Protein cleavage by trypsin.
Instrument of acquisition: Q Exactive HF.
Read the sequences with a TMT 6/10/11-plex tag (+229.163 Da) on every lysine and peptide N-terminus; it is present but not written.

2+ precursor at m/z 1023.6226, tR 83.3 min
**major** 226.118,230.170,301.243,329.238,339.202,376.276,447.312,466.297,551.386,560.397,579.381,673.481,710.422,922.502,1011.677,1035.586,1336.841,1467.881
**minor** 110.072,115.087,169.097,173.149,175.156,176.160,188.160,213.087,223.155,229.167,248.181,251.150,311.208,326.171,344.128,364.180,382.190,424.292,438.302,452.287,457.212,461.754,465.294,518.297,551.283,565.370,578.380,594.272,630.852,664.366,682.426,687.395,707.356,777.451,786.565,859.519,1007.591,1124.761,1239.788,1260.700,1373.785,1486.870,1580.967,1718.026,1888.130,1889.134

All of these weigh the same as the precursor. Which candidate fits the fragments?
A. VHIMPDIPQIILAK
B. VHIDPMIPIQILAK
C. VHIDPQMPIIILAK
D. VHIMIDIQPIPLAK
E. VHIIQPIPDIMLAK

Candidate A, VHIMPDIPQIILAK. The matched b and y ions number 25 for A, 19 for B, 17 for C, 13 for D and 11 for E.

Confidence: confident, 99%
Ion assignments: b2+ at 466.30 | b3+ at 579.38 | whole tag at 230.17 | y7+ at 1011.68 | b4+ at 710.42 | b1+ at 329.24 | b6+ at 922.50 | y1+ at 376.28 | y10+ at 1336.84 | y3+ at 560.40 | y2+ at 447.31 | a1+ at 301.24 | internal IPQ at 339.20 | b7+ at 1035.59 | internal PQ at 226.12 | y4+ at 673.48 | a3+ at 551.39 | y11+ at 1467.88 | y8+ at 1124.76 | internal IPQI at 452.29 | a2+ at 438.30 | imm(H) at 110.07 | internal HI at 251.15 | internal HI-CO at 223.16 | y5+ at 786.57 | internal PDI at 326.17 | internal HIM at 382.19 | internal PDIPQI at 664.37 | internal PDIPQ at 551.28 | a4+ at 682.43 | internal PQIIL at 565.37 | y13+ at 1718.03 | b7++ at 518.30 | internal PD at 213.09 | y12+ at 1580.97 | b9+ at 1260.70 | b9++ at 630.85 | a7+ at 1007.59 | y9+ at 1239.79 | b10++ at 687.40 | b10+ at 1373.79 | internal MPD at 344.13 | b11+ at 1486.87 | internal IMPD at 457.21 | y13++ at 859.52